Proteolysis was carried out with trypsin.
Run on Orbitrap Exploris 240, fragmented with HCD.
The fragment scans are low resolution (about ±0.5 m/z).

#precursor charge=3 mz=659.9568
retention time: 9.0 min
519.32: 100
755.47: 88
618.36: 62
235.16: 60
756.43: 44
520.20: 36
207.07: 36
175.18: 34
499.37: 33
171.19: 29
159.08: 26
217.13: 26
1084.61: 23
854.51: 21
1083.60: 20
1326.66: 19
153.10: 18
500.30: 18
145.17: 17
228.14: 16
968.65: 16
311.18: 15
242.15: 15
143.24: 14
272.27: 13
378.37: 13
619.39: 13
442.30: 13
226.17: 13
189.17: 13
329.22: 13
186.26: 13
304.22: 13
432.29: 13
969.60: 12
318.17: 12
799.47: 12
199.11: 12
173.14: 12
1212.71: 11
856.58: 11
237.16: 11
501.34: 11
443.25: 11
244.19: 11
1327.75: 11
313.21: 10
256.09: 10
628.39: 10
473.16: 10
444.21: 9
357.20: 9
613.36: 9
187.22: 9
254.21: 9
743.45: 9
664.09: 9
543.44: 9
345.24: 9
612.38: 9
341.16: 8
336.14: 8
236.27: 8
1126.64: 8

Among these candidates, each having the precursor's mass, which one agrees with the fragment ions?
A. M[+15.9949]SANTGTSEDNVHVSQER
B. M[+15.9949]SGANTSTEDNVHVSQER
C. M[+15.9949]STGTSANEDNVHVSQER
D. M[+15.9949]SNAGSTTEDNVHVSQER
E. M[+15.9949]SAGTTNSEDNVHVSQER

C. Counting the matched b and y ions gives 12 for A, 12 for B, 15 for C, 12 for D and 12 for E.

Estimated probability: 99%
Peaks accounted for:
y(4): 519.32
y(6): 755.47
y(5): 618.36
b(2): 235.16
y(6) iso1: 756.43
y(4) iso1: 520.20
a(2): 207.07
y(1): 175.18
b(2)-H2O: 217.13
y(7): 854.51
y(9): 1083.60
y(11): 1326.66
y(8): 968.65
y(6)++: 378.37
y(5) iso1: 619.39
y(2): 304.22
y(3): 432.29
y(8) iso1: 969.60
b(3)-H2O: 318.17
y(10): 1212.71
y(11) iso1: 1327.75
y(11)++: 664.09
b(12)++: 612.38
b(3): 336.14